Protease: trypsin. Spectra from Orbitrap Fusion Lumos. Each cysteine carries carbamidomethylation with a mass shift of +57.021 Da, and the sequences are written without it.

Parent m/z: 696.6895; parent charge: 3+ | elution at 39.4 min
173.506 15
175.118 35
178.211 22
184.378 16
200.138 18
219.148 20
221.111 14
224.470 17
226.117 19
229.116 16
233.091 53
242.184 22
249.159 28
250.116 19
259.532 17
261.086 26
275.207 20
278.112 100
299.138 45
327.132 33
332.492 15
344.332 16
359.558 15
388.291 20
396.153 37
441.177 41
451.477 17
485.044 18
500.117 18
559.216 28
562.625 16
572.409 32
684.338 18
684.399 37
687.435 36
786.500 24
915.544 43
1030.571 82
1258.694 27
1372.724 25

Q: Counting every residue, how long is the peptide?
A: It contains 17 residues.

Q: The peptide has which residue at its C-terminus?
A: It is lysine (K).

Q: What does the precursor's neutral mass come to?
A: 2087.047 Da, from (m/z − 1.00728) × 3.

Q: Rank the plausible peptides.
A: YNYYINNLDEVDALLKK (0.99)

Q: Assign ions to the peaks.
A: y2 +KK (275.207), y3 +L (388.291), y5 +AL (572.409), y6 +D (687.435), y7 +V (786.500), y8 +E (915.544), y9 +D (1030.571), b2 +YN (278.112), b3 +Y (441.177), b2-17 (261.086), a2 (250.116)

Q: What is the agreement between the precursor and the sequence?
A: Compared with the calculated m/z (696.6931), the error amounts to -5.2 ppm.

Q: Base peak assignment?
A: m/z 278.112 is labelled b2, which refers to the first 2 residues (YN), charge 1+.

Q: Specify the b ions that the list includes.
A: b2 and b3.

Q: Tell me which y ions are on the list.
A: y2, y3, y5, y6, y7, y8 and y9.